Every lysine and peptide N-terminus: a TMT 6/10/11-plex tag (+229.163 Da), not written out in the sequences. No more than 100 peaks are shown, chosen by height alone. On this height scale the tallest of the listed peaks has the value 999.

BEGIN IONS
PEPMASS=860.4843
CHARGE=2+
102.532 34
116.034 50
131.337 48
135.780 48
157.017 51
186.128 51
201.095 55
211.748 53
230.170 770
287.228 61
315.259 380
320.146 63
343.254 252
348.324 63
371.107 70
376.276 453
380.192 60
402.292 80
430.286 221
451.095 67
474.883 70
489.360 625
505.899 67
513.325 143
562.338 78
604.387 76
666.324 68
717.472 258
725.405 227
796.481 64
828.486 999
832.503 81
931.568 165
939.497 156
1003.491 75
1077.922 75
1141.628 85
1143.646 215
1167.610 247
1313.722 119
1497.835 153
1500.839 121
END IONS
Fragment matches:
376.276: y1
489.360: y2
604.387: y3
717.472: y4
832.503: y5
931.568: y6
1143.646: y8
343.254: b1
430.286: b2
1003.491: b7
1313.722: y10-CH4SO
513.325: b3-CH4SO
725.405: b5-CH4SO
939.497: b7-CH4SO
1167.610: b9-CH4SO
315.259: a1
402.292: a2
828.486: precursor-CH4SO^2
230.170: tag ion
Top candidate: ISM[+15.9949]PDVDLDLK
Assignment confidence: secure
Also possible: none
Elemental formula: C70[13C]8H132N14[15N]2O24S | Share of listed intensity explained: 78% | Cleavages seen: 9 of 10 | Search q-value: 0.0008 | Species: Canis lupus | Precursor neutral mass: 1718.954 Da

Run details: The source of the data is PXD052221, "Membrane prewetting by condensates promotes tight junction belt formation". In terms of species, the sample is from Canis lupus familiaris. Sample details: strain: MDCK-II. Protein digestion was performed with trypsin. Measurements were performed with Orbitrap Fusion Lumos as the instrument.